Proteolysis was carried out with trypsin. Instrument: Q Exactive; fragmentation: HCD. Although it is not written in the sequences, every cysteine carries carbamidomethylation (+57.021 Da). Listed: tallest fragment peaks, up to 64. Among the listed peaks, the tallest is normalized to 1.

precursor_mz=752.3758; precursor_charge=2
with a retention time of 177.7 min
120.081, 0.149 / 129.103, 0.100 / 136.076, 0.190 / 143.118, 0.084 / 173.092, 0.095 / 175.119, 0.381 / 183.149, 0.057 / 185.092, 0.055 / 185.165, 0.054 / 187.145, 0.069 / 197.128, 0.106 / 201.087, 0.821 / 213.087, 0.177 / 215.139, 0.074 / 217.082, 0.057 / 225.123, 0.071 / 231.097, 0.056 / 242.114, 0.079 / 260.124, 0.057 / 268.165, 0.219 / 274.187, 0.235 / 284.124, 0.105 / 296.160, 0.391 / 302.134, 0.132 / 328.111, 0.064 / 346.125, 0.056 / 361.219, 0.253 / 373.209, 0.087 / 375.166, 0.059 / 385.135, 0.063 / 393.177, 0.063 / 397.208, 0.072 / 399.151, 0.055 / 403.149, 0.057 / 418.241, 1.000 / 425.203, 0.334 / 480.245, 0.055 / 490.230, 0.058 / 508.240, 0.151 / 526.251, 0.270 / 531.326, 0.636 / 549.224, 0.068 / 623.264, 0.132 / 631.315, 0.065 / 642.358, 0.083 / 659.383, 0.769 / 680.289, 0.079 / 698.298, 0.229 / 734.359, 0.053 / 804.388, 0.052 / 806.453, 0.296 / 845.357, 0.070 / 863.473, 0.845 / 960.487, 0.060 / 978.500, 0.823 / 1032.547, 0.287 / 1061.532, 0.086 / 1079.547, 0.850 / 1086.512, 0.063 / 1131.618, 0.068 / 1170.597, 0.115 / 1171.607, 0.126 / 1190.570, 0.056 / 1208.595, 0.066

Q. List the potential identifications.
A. {"(-17.03)-QLAETDGFQLGSVR": "99%"}

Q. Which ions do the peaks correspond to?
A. 120.081 [imm(F)] | 173.092 [int(AE-CO)] | 175.119 [y1] | 197.128 [a2] | 201.087 [int(AE)] | 213.087 [int(ET-H2O)] | 217.082 [int(TD)] | 225.123 [b2] | 231.097 [int(ET)] | 268.165 [a3] | 274.187 [y2] | 284.124 [int(AET-H2O)] | 296.160 [b3] | 302.134 [int(AET)] | 328.111 [int(ETD-H2O)] | 346.125 [int(ETD)] | 361.219 [y3] | 397.208 [a4] | 403.149 [int(ETDG)] | 418.241 [y4] | 425.203 [b4] | 508.240 [b5-H2O] | 526.251 [b5] | 531.326 [y5] | 623.264 [b6-H2O] | 631.315 [y12-H2O++] | 642.358 [y6-NH3] | 659.383 [y6] | 680.289 [b7-H2O] | 698.298 [b7] | 806.453 [y7] | 863.473 [y8] | 960.487 [y9-H2O] | 978.500 [y9] | 1061.532 [y10-H2O] | 1079.547 [y10] | 1086.512 [b10] | 1190.570 [y11-H2O] | 1208.595 [y11]